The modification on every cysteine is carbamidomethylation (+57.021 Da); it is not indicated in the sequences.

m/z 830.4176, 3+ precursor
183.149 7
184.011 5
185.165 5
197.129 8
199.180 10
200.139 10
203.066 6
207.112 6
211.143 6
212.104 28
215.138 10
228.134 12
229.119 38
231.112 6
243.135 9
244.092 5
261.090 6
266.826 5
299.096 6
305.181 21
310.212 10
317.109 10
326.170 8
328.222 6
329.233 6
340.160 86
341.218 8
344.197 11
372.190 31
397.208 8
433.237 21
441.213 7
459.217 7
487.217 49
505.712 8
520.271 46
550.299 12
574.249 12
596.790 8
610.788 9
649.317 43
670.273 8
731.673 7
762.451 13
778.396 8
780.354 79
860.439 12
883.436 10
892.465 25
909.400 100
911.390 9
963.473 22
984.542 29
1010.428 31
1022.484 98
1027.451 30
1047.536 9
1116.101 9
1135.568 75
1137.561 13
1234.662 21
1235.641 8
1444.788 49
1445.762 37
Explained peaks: 305.18 = y3 +SAK, 433.24 = y5 +GA, 520.27 = y6 +S, 649.32 = y7 +E, 780.35 = y8 +M, 909.40 = y9 +E, 1022.48 = y10 +L, 1135.57 = y11 +I, 1444.79 = y14 +PLV, 892.47 = y17 2+ +PNQ, 200.14 = y2-H2O, 778.40 = y15-NH3 2+, 372.19 = b3-NH3, 487.22 = b4-NH3, 574.25 = b5-NH3, 1027.45 = b9-NH3, 183.15 = PL-CO internal, 203.07 = DS internal, 211.14 = PL internal, 212.10 = NP internal, 215.14 = LE-CO internal, 229.12 = ID internal, 243.14 = LE internal, 261.09 = EM internal, 299.10 = DSN-H2O internal, 310.21 = PLV internal, 317.11 = DSN internal, 340.16 = PNQ internal, 550.30 = PNQPL internal
Candidates, best first:
1) QFIDSNPNQPLVILEMESGASAK with an M+1 precursor, moderate
2) Q(+0.98)FIDSNPNQPLVILEMESGASAK, very weak
The extra dalton could be deamidation or an isotope peak.
Source protein: Alanine--tRNA ligase, cytoplasmic (AARS1, P49588); Protein's organism: Homo sapiens; Observed mass: 2488.231 Da (M+1 peak)

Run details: Organism of origin: Homo sapiens. The sample: run type: fraction series; strain: Hep3B; material: cells; health: hepatocellular carcinoma; method: Q Exactive, data-dependent LC-MS/MS; fraction: fraction 8. Fragmentation by HCD.